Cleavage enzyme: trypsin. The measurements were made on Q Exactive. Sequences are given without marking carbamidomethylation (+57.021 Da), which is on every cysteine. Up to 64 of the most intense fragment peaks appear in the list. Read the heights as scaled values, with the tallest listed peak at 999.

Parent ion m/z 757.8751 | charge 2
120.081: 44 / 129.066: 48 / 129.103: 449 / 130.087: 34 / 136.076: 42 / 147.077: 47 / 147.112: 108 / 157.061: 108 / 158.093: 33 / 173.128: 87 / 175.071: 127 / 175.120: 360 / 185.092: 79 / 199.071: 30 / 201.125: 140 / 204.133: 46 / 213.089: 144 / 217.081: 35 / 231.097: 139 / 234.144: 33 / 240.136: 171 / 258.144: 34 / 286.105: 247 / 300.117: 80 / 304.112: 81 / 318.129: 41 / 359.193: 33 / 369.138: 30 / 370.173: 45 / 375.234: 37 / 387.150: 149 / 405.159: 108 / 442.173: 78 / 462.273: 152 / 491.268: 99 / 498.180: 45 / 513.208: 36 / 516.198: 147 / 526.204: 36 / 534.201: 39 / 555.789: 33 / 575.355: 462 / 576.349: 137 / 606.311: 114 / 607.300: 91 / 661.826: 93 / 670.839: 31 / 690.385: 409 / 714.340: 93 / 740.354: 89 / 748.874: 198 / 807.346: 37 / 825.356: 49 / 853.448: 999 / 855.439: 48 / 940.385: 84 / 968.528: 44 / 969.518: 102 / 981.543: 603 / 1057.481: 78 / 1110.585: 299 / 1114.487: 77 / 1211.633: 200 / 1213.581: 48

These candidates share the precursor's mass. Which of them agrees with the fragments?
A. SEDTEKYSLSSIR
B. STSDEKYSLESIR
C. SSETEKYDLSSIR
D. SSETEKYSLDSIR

Answer: C

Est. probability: 99%
Ions assigned: y7+ 853.448, y8+ 981.543, y5+ 575.355, y6+ 690.385, y1+ 175.120, y9+ 1110.585, b3-H2O+ 286.105, y10+ 1211.633, precursor-H2O++ 748.874, int EK-H2O 240.136, y4+ 462.273, b4-H2O+ 387.150, b5-H2O+ 516.198, int LS 201.125, int ET 231.097, b2+ 175.071, y10++ 606.311, b4+ 405.159, b2-H2O+ 157.061, y8++ 491.268, y12++ 714.340, y11-H2O++ 661.826, int LS-CO 173.128, b8+ 940.385, b3+ 304.112, int SET-H2O 300.117, b7+ 825.356, a2+ 147.077, imm. Y 136.076, int SET 318.129, b5+ 534.201, y3+ 375.234, b7-H2O+ 807.346, int SE 217.081, int EK 258.144, int TEK 359.193, y9++ 555.789, y1-NH3+ 158.093, y11++ 670.839, int SE-H2O 199.071